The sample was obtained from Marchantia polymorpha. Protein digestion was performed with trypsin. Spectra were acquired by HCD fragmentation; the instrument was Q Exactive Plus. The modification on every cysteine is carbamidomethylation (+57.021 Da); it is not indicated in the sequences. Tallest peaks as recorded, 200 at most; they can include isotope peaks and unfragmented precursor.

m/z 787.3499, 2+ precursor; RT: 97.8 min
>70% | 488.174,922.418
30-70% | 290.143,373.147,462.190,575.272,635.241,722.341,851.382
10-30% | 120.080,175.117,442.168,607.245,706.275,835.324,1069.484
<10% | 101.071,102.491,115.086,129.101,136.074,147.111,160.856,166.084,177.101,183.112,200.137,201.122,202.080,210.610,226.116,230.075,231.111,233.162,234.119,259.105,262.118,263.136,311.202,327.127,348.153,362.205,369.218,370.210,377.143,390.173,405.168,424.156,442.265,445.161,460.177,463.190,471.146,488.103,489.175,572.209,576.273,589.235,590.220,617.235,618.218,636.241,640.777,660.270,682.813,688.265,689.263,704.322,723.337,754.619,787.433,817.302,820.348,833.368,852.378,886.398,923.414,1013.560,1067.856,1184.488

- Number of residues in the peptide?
  13 amino acid residues.

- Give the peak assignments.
  101.071 → a1
120.080 → Imm-F
175.117 → y1
202.080 → int(ND-CO)
230.075 → int(ND)
234.119 → int(FN-CO)
259.105 → b2-NH3
262.118 → int(FN)
290.143 → y2
348.153 → int(FAE)
373.147 → b3-NH3
377.143 → int(FND)
390.173 → b3
405.168 → y3
445.161 → y4-NH3
462.190 → y4
463.190 → y4 M+1
488.174 → b4-NH3
489.175 → b4-NH3 M+1
575.272 → y5
576.273 → y5 M+1
635.241 → b5-NH3
636.241 → b5-NH3 M+1
640.777 → y11-H2O^2+
706.275 → b6-NH3
722.341 → y6
833.368 → y7-H2O
835.324 → b7-NH3
851.382 → y7
922.418 → y8
923.414 → y8 M+1
1069.484 → y9

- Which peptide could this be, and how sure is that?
  QFNDFAEFLGDDR [99%]

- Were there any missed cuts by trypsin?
  The peptide contains none.

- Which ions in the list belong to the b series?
  b3.

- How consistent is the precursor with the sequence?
  Compared with the calculated m/z (787.3495), the error amounts to +0.5 ppm.

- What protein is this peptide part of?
  PPIase cyclophilin-type domain-containing protein (Mp_7g05330, A0AAF6BWD2), residues 311 to 323; the same sequence is also encoded elsewhere (other genes: 1).